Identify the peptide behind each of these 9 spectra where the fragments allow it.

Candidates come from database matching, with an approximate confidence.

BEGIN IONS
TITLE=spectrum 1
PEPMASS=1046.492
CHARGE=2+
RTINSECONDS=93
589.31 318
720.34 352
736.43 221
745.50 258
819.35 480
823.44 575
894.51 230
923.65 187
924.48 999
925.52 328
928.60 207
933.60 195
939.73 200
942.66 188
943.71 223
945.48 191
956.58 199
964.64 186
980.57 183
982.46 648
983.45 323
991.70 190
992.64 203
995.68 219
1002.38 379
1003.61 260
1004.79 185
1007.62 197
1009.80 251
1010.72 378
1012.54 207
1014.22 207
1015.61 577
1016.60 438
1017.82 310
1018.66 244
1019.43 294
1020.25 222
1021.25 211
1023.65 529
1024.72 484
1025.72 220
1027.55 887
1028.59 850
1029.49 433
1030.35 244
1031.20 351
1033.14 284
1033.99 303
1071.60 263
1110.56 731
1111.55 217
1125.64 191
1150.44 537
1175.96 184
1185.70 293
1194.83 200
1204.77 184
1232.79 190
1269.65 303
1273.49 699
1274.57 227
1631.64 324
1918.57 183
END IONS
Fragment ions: y5 at 589.31; y6 +F at 736.43; y7 +S at 823.44; y8 +T at 924.48; y9 +V at 1023.65; y10 +S at 1110.56; y11 +Y at 1273.49; y15 at 1631.64; y17++ +GV at 894.51; b7 at 720.34; b8 +V at 819.35; b9 +Y at 982.46; b12 +SVT at 1269.65; y8 M+1 at 925.52; b9 M+1 at 983.45; y10 M+1 at 1111.55; y11 M+1 at 1274.57
Top hit: [Delta:H(2)C(2)]-DYGVGSDVYSVTSFTELAR, favoured, 80%
Measured neutral mass: 2090.969 Da

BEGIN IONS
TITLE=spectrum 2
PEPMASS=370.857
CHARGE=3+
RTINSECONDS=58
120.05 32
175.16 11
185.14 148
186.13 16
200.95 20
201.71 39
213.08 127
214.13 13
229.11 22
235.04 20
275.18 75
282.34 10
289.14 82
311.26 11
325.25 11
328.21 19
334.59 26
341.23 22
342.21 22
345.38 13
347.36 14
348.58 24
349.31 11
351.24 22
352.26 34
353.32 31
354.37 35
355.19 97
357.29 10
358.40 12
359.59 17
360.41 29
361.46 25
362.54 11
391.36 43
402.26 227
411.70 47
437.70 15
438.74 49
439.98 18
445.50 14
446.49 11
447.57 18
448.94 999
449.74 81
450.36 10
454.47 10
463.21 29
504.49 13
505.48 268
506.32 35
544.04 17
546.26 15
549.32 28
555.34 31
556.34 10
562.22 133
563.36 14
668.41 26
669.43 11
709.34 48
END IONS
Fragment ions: y2 +NR at 289.14; y3 +L at 402.26; y3++ at 201.71; y4 +F at 549.32; y4++ at 275.18; y7++ +VEV at 438.74; b2 +AM[Dioxidation] at 235.04; b4 +VE at 463.21; b5 +V at 562.22; b6 +F at 709.34; b6++ at 355.19; b7++ +L at 411.70; Imm-F at 120.05; b5 M+1 at 563.36
Top hit: AM[Dioxidation]VEVFLNR, probable, 85%
Calculated mass: 1109.5539 Da; Measured neutral mass: 1109.549 Da

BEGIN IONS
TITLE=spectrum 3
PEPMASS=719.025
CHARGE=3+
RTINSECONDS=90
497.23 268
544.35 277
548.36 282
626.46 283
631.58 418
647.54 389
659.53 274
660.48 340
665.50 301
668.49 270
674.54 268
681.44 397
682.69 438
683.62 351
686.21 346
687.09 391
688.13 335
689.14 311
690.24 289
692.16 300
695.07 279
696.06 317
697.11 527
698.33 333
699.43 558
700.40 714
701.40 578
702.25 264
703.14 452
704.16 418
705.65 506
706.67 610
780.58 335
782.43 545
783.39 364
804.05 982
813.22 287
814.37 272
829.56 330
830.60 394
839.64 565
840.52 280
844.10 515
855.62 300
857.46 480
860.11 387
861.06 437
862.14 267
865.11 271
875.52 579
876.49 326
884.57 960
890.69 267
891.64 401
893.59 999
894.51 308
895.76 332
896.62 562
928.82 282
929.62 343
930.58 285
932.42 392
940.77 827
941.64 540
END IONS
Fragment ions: y5 at 548.36; y8 +PMV at 875.52; y9 +G at 932.42; y16++ at 829.56; y17++ +A at 865.11; y18++ +G at 893.59; b6 at 497.23; b7 +E at 626.46; b17++ at 804.05; b18++ +A at 839.64; y8 M+1 at 876.49
Top hit: AAILGAESFGFGTGPMVALGC[Carbamidomethyl]K via the M+1 peak, probable, 90%
Calculated mass: 2153.0649 Da; Measured neutral mass: 2154.053 Da (M+1 peak)

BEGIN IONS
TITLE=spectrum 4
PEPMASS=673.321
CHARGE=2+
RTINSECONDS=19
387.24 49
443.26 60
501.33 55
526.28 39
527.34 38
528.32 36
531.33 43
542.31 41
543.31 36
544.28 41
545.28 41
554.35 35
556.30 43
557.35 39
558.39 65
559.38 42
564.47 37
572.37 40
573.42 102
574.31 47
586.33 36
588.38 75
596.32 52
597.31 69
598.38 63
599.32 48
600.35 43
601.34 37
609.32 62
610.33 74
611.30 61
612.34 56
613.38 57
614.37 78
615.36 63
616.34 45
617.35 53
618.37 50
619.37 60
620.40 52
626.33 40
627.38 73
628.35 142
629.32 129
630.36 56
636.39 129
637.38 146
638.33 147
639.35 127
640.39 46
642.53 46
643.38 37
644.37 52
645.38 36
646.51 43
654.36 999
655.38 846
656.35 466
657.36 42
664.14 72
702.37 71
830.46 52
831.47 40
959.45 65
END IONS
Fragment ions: y4 at 501.33; y5 +S at 588.38; y6 +N at 702.37; y7 +Q at 830.46; y10++ +GEQ[Deamidated] at 573.42; b6 at 644.37; b6-H2O at 626.33
Top hit: AEGEQ[Deamidated]QNSNLVR, uncertain, 50% / AEGEQQ[Deamidated]NSNLVR, uncertain, 45%
Same sequence; the site is what is uncertain.
Measured neutral mass: 1344.627 Da

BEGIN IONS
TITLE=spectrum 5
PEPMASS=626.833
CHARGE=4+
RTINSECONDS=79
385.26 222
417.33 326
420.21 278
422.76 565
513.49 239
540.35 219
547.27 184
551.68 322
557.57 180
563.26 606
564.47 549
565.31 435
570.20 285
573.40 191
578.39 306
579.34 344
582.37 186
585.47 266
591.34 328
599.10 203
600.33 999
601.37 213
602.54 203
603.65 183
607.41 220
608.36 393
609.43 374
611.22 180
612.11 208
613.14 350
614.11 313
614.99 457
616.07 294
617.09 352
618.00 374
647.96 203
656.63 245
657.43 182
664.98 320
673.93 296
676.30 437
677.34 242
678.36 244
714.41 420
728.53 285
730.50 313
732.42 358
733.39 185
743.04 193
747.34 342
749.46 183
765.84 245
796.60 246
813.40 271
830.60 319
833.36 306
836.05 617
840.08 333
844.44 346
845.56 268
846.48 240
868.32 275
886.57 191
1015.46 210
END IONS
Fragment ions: y5 at 547.27; y7 +TV at 747.34; y8 +P at 844.44; y11++ +LAE at 579.34; y16++ at 836.05; y17++ +T at 886.57; b6 at 732.42; b7 +T at 833.36; b7++ at 417.33; b12++ at 673.93; b13++ +L at 730.50; b14++ +A at 765.84; b15++ +E at 830.60; b6 M+1 at 733.39
Top hit: DKFEIVTPSESILAEPTVSVVDK via the M+1 peak, secure, 99%
Calculated mass: 2502.3105 Da; Measured neutral mass: 2503.303 Da (M+1 peak)

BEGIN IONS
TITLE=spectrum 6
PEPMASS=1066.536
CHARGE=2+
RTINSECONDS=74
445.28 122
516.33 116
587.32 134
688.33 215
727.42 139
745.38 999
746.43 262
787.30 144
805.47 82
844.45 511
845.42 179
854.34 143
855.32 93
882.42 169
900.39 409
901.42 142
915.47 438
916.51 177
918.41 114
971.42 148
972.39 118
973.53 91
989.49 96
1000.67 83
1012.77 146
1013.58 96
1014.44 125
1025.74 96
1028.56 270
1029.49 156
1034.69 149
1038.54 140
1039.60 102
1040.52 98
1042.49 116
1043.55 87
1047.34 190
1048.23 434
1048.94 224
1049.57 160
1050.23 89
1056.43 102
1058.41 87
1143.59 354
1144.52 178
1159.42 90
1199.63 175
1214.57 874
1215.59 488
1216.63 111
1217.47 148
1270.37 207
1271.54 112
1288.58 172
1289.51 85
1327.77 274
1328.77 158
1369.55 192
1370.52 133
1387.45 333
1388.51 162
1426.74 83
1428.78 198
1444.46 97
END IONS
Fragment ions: y4 at 445.28; y5 +A at 516.33; y6 +A at 587.32; y7 +T at 688.33; y8 +G at 745.38; y9 +V at 844.45; y10 +A at 915.47; y11 +L at 1028.56; y12 +D at 1143.59; y13 +A at 1214.57; y14 +I at 1327.77; y15 +T at 1428.78; b9 at 918.41; b10 +A at 989.49; b12 +DL at 1217.47; b13 +A at 1288.58; b8-H2O at 787.30; b9-H2O at 900.39; b10-H2O at 971.42; b14-H2O at 1369.55; y8 M+1 at 746.43; y9 M+1 at 845.42; b9-H2O M+1 at 901.42; y10 M+1 at 916.51; b10-H2O M+1 at 972.39; y11 M+1 at 1029.49; y12 M+1 at 1144.52; y13 M+1 at 1215.59; b13 M+1 at 1289.51; y14 M+1 at 1328.77; b14-H2O M+1 at 1370.52
Top hit: SGE[Methyl]TEDATIADLAVGTAAGQIK, uncertain, 40% / SGETE[Methyl]DATIADLAVGTAAGQIK, uncertain, 40% / SGETED[Methyl]ATIADLAVGTAAGQIK, outside chance, 10%
Same sequence; the site is what is uncertain.
Measured neutral mass: 2131.057 Da

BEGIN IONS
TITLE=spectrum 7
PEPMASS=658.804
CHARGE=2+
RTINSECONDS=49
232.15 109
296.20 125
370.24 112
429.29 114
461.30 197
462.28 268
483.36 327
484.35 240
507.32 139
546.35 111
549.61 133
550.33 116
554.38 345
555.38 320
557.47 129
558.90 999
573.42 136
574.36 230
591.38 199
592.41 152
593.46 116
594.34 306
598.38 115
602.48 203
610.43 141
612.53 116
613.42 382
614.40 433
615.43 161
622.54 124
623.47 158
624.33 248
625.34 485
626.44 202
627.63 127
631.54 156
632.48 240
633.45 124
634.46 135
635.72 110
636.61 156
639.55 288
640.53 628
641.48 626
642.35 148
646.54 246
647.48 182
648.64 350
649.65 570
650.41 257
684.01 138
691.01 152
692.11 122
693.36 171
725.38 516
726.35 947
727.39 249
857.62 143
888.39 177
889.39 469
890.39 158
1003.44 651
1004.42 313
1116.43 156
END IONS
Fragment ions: y2 +GR at 232.15; y4 +N[Deamidated]D at 462.28; y5 +Y at 625.34; y6 +T at 726.35; y7 +Y at 889.39; y8 +N at 1003.44; y9 +I at 1116.43; y9++ at 558.90; y10++ +S at 602.48; b5 at 591.38; b3-H2O at 296.20; b5-H2O at 573.42; b5-NH3 at 574.36; parent-H2O++ at 649.65; y5 M+1 at 626.44; y6 M+1 at 727.39; y7 M+1 at 890.39; y8 M+1 at 1004.42
Top hit: LSINYTYN[Deamidated]DGR, outside chance, 35% / LSIN[Deamidated]YTYNDGR, outside chance, 30% / LSLN[Deamidated]YTYNDGR, outside chance, 30%
Measured neutral mass: 1315.593 Da

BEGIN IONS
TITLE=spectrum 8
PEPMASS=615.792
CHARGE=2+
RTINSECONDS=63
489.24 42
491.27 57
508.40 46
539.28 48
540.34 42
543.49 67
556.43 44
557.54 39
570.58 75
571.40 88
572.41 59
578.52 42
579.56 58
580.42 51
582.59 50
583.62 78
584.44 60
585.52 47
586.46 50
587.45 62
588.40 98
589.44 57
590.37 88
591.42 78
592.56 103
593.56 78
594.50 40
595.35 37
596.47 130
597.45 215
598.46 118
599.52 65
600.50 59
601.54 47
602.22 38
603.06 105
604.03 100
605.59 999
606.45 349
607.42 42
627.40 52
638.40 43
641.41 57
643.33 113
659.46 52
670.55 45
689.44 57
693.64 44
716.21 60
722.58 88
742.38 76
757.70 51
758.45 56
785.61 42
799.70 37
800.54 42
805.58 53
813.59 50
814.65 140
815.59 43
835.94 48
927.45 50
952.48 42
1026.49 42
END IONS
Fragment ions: y4 at 556.43; y5 +S at 643.33; y6 +V at 742.38; y8 +NA at 927.45; y9 +V at 1026.49; b5 at 489.24; b6 +V at 588.40; y4-NH3 at 539.28; b6-NH3 at 571.40
Top hit: GM[Oxidation]VNAVSFM[Dioxidation]VK, probable, 85%
Calculated mass: 1229.5784 Da; Measured neutral mass: 1229.569 Da

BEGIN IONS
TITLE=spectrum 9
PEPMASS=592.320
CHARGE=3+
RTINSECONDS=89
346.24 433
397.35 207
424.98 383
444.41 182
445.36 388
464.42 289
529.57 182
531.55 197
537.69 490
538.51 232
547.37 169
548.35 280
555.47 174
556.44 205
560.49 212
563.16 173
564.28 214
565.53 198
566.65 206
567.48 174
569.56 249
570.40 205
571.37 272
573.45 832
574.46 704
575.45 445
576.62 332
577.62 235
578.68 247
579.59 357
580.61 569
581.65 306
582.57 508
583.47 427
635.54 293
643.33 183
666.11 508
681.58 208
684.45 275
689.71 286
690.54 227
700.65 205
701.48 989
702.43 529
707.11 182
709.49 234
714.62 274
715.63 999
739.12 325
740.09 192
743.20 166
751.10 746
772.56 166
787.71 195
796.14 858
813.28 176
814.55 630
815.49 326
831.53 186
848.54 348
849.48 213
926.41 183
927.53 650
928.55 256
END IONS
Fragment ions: y3 +AQK at 346.24; y4 +V at 445.36; y5 +Q at 573.45; y6 +Q at 701.48; y7 +F at 848.54; y7++ at 424.98; y14++ at 796.14; b4 at 397.35; b6 +N[Deamidated]M at 643.33; b8 +GN at 814.55; b9 +L at 927.53; b9++ at 464.42; b12++ +FQQ at 666.11; b13++ +V at 715.63; b14++ +A at 751.10; y6-NH3 at 684.45; y15++ or y7-NH3 at 831.53; y6 M+1 at 702.43; b8 M+1 at 815.49; y7 M+1 at 849.48; b9 M+1 at 928.55
Top hit: IAIVN[Deamidated]MGNLFQQVAQK, favoured, 70% / IAIVNMGN[Deamidated]LFQQVAQK, outside chance, 20%
Same sequence; the site is what is uncertain.
Measured neutral mass: 1773.938 Da

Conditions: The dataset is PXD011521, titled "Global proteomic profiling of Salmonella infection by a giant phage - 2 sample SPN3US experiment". Enzymatic digestion was performed using trypsin. The data come from LTQ Orbitrap Velos. Fragment m/z values are accurate only to about 0.5.